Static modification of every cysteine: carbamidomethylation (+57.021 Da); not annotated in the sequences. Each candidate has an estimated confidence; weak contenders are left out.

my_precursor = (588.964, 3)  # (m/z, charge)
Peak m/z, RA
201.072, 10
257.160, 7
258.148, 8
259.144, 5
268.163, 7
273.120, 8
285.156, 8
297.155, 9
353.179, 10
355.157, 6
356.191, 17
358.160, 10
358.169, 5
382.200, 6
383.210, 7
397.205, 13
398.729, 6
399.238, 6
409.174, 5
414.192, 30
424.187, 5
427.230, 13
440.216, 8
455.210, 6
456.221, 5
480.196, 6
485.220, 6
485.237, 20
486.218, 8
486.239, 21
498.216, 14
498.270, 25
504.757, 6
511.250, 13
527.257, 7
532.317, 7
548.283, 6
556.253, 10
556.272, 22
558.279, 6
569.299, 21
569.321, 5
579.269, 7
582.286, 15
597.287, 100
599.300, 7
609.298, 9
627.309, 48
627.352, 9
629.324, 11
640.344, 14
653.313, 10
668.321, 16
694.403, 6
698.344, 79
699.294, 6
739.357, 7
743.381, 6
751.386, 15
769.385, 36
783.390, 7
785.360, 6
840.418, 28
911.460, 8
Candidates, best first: {"AAAAEAAAAAAAAPAVEEAPA": "almost certain"}
Explained intensity: 55%; Bonds covered: 11 of 20; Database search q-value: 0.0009; Protein match: Small ribosomal subunit protein bS16 (rpsP, B8GVS9); Taxon: Caulobacter vibrioides
Annotated peaks:
| m/z | ion |
|---|---|
| 258.148 | y3 |
| 783.390 | y8 |
| 285.156 | b4 |
| 414.192 | b5 |
| 485.237 | b6 |
| 556.272 | b7 |
| 627.309 | b8 |
| 698.344 | b9 |
| 769.385 | b10 |
| 840.418 | b11 |
| 911.460 | b12 |
| 498.216 | y5-H2O |
| 597.287 | y6-H2O |
| 668.321 | y7-H2O |
| 609.298 | b8-H2O |
| 751.386 | b10-H2O |
| 257.160 | a4 |
| 268.163 | PAV internal |
| 358.160 | VEE internal |
| 397.205 | PAVE internal |

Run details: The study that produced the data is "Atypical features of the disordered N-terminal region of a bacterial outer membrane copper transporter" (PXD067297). The sample comes from Caulobacter vibrioides NA1000. Sample details: strain: NA1000; medium: PYE. Enzyme: trypsin. For these measurements the instrument was timsTOF Pro.